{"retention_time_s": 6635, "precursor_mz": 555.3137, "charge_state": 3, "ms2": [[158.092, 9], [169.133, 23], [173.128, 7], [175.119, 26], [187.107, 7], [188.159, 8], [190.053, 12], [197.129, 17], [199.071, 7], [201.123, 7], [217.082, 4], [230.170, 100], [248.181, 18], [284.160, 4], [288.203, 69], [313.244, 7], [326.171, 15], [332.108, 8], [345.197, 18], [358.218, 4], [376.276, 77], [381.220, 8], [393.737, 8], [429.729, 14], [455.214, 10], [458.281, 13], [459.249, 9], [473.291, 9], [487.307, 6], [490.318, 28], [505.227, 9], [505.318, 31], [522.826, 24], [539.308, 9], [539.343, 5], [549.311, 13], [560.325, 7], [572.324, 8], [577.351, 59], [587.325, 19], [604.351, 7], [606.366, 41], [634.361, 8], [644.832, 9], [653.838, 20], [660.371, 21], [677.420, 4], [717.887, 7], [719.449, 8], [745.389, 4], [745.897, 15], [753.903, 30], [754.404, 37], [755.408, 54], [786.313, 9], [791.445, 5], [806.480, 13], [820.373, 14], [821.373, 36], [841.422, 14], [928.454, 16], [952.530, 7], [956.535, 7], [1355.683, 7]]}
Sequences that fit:
#1 (+229.16)-DLERDSLTEK(+229.16) 99%
Calculated monoisotopic mass: 1662.9194 Da | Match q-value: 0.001 | Protein match: DNA (cytosine-5)-methyltransferase 1 (DNMT1, P26358) | Taxon: Homo sapiens | Neutral mass: 1662.919 Da | Order not shown by the fragments: R4-D5
Peak labels:
ion	m/z
intact tag	230.170
b1	345.197
y1	376.276
b5^2+	429.729
b2	458.281
y2-H2O	487.307
y2	505.318
y7^2+	539.308
prec-H2O^3+	549.311
b3	587.325
y3	606.366
b9^2+	644.832
y9^2+	660.371
y4	719.449
y5	806.480
b5-NH3	841.422
b6-NH3	928.454

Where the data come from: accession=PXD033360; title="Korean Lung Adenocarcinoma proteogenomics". The sample was sourced from Homo sapiens. The sample: material: lung tissue; clinical group: never-smoker lung adenocarcinoma without EGFR or ALK alteration; extract: tryptic peptides, high-pH reversed-phase fraction, global proteome; fraction: 21. For digestion, trypsin was used. Acquisition details: instrument Q Exactive, fragmentation HCD.